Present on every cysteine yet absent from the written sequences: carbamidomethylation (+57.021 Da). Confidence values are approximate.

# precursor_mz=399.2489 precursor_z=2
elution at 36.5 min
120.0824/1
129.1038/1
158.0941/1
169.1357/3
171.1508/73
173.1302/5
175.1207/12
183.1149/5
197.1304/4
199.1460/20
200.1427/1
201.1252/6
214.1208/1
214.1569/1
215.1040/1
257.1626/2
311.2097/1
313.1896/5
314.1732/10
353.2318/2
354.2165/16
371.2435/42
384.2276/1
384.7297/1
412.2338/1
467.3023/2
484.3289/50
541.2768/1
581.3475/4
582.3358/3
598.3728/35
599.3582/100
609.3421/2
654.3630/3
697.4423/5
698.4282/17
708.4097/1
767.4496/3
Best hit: VVN[+0.9840]IPVR
Probability correct: 0.99
Modified residues: deamidation on N3; Mass error: +3.2 ppm; Bond coverage: 5 of 6; Protein's organism: Homo sapiens; Order not fixed by the main ion series: P5-V6
Annotated peaks:
m/z 158.0941: y1-NH3
m/z 169.1357: internal-PV-CO
m/z 171.1508: a2
m/z 175.1207: y1
m/z 197.1304: internal-PV
m/z 199.1460: b2
m/z 215.1040: internal-VN[+0.9840]
m/z 257.1626: y2-NH3
m/z 314.1732: b3
m/z 353.2318: y3-H2O
m/z 354.2165: y3-NH3
m/z 371.2435: y3
m/z 467.3023: y4-NH3
m/z 484.3289: y4
m/z 582.3358: y5-NH3
m/z 599.3582: y5
m/z 698.4282: y6

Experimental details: The origin of the sample is Homo sapiens. Proteolysis: trypsin. The method of fragmentation was HCD.